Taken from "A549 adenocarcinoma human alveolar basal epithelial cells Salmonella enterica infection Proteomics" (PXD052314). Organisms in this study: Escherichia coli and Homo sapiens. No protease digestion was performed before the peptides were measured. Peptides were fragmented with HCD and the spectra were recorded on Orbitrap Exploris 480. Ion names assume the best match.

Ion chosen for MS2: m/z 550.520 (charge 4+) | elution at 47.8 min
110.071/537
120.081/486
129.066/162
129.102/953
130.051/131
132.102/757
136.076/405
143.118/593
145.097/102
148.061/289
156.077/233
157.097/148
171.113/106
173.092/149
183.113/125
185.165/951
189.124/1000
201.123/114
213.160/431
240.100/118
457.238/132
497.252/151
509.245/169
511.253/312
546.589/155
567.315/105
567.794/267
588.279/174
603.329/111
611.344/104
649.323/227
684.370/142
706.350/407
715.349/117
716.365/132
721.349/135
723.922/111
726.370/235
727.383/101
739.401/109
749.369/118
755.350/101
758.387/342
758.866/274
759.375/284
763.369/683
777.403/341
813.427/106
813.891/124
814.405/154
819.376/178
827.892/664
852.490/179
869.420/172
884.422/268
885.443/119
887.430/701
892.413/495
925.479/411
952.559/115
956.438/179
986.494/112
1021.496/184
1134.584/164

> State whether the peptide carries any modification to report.
No, none.

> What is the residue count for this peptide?
Number of residues: 19.

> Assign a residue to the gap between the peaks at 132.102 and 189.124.
With a residue mass of 57.021, glycine (G) matches the gap of 57.022.

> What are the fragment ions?
ion	m/z
y1	132.102
y2	189.124
b5	611.344
b6	726.370
b9	1021.496
b9++	511.253
b10	1134.584
b10++	567.794
b11++	649.323
b12++	706.350
b13++	763.369
b13+++	509.245
b14++	827.892
b15++	892.413
b16++	956.438
y2-H2O	171.113
b14-NH3++	819.376
internal VG-CO	129.102
internal VG	157.097
imm. H	110.071
imm. F	120.081
imm. Y	136.076

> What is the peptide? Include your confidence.
GFRHIDSAHLYNNEEQVGL, confident
Probably co-isolated: IVEGLMTTVH (2+, m/z 550.30): y1 156.077, b2 213.160, y4 457.238, y5 588.279, y7 758.387, y8 887.430, y9 986.494